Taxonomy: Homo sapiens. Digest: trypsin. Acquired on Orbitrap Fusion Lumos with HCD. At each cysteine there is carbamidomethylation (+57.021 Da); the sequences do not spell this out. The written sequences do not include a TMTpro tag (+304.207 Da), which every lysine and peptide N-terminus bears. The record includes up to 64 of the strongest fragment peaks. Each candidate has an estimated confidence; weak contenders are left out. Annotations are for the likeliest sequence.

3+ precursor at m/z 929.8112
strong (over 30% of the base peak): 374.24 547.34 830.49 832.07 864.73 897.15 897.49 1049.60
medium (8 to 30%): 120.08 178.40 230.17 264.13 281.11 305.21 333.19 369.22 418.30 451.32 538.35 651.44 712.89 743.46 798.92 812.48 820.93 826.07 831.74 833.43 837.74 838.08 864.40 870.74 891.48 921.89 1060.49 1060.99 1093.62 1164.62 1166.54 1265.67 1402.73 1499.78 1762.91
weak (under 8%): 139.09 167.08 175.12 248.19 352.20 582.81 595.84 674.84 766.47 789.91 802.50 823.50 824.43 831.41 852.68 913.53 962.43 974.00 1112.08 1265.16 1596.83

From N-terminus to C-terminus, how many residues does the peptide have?
22 amino acid residues.

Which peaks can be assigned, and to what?
y1 +R	175.12
y3 +PP	369.22
y7	823.50
y9 +PE	1049.60
y10 +D	1164.62
y10++	582.81
y11 +T	1265.67
y12 +H	1402.73
y13 +P	1499.78
y14 +P	1596.83
y14++	798.92
b1 +L	418.30
b2 +E	547.34
b4 +PV	743.46
b5 +S	830.49
y3-NH3	352.20
y14-H2O++	789.91
y15-H3PO4++	833.43
y16-H3PO4	1762.91
y18-H3PO4++	974.00
b5-H2O	812.48
b8-H3PO4	1093.62
b11-H3PO4++	712.89
b13-H3PO4++	820.93
a5	802.50
parent-H3PO4+++	897.15
cleaved tag	305.21
parent-H3PO4+++ M+1	897.49

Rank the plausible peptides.
LEPVSPPS[Phospho]PPHTDPELELVPPR
Probability correct: 99%
Close rivals: none found

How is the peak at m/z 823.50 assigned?
You are looking at y7 at m/z 823.50, which corresponds to the last 7 residues (LELVPPR), charge 1+.

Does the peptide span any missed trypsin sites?
The peptide contains none.

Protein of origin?
Nuclear receptor corepressor 2 (NCOR2, Q9Y618), residues 145 to 166.

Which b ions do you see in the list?
b1, b2, b4 and b5.